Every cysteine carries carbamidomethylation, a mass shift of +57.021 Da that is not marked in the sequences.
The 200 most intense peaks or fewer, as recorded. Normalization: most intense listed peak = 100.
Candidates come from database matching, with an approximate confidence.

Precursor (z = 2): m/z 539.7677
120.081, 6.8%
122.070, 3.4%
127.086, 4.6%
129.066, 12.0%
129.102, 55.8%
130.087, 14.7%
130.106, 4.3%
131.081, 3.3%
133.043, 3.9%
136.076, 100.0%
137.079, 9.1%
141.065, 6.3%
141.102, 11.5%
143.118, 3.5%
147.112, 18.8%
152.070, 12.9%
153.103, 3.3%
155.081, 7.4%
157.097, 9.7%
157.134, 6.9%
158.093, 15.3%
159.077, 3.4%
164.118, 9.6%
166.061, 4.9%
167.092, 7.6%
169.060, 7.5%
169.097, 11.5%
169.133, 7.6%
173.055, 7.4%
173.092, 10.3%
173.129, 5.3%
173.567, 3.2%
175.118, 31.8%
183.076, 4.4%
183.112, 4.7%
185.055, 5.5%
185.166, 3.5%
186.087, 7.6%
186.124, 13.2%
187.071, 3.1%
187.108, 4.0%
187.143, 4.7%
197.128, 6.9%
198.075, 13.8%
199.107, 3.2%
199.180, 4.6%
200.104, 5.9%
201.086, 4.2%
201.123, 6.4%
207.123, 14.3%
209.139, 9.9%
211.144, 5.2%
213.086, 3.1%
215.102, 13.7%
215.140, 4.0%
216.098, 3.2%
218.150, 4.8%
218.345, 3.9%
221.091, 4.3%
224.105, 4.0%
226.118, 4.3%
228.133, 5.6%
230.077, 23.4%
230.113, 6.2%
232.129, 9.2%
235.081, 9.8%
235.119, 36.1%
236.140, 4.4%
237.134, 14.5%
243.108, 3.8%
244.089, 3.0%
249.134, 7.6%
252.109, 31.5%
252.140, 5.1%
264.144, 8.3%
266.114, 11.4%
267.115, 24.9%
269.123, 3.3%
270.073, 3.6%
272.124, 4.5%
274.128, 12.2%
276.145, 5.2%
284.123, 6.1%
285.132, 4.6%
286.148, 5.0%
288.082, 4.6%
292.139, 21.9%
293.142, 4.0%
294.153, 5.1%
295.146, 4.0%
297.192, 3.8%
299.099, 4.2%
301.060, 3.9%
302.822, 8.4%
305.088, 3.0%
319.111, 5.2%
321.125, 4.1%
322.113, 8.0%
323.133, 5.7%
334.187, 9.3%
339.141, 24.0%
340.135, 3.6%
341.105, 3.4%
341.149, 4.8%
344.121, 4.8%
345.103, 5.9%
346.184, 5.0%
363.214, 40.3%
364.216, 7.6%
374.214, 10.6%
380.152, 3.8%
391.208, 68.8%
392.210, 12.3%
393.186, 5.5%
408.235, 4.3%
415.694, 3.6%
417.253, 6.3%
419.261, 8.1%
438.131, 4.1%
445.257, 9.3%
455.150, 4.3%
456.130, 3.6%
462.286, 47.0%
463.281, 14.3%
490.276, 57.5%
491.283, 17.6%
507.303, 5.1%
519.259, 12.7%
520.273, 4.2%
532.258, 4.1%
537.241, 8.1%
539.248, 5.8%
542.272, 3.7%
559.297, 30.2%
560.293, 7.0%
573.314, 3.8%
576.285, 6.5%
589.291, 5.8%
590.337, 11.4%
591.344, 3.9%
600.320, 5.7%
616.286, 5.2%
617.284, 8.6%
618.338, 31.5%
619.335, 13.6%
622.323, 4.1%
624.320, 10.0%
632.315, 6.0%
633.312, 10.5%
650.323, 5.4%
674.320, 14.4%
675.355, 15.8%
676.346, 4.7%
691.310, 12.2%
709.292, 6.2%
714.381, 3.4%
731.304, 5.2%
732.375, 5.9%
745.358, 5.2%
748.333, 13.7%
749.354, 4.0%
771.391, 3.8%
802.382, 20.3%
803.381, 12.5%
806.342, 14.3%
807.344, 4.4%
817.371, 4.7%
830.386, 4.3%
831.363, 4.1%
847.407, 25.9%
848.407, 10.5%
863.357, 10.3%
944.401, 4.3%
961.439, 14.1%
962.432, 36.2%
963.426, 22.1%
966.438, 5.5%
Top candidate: VGPHVQGGDNV [99%]
Formula: C45H71N15O16
Monoisotopic mass: 1077.5203 Da
Cleavages seen: 8 of 10
Residues whose order the peaks leave open: V1-G2, P3-H4
Peak assignments: 232.129 (y2) | 157.097 (b2) | 391.208 (b4) | 490.276 (b5) | 618.338 (b6) | 675.355 (b7) | 732.375 (b8) | 847.407 (b9) | 961.439 (b10) | 215.102 (y2-NH3) | 962.432 (y10-NH3) | 236.140 (b3-H2O) | 600.320 (b6-H2O) | 830.386 (b9-NH3) | 415.694 (b9-NH3(2+)) | 129.102 (a2) | 363.214 (a4) | 590.337 (a6) | 230.077 (int(GGD)) | 243.108 (int(QGG)) | 292.139 (int(GPH)) | 334.187 (int(PHV)) | 344.121 (int(GGDN)) | 576.285 (int(PHVQGG)) | 130.106 (a2+i) | 293.142 (int(GPH)+i) | 364.216 (a4+i) | 392.210 (b4+i) | 491.283 (b5+i) | 591.344 (a6+i) | 848.407 (b9+i)
Probable co-eluting peptide: NHSPTLYGADGQAQR [z=3] - 175.118 (y1) | 252.109 (b2) | 339.141 (b3) | 374.214 (y3) | 537.241 (b5) | 559.297 (y5) | 650.323 (b6) | 674.320 (y6) | 745.358 (y7) | 802.382 (y8)

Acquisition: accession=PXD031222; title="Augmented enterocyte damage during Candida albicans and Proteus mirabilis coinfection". Organisms in this study: Candida albicans and Proteus mirabilis HI4320. Conditions of this sample: strain: HI4320; medium: KBM cell culture medium; treatment: none (unconditioned medium); time: 5 h. The peptides come from proteins digested with trypsin. Acquired on Q Exactive HF.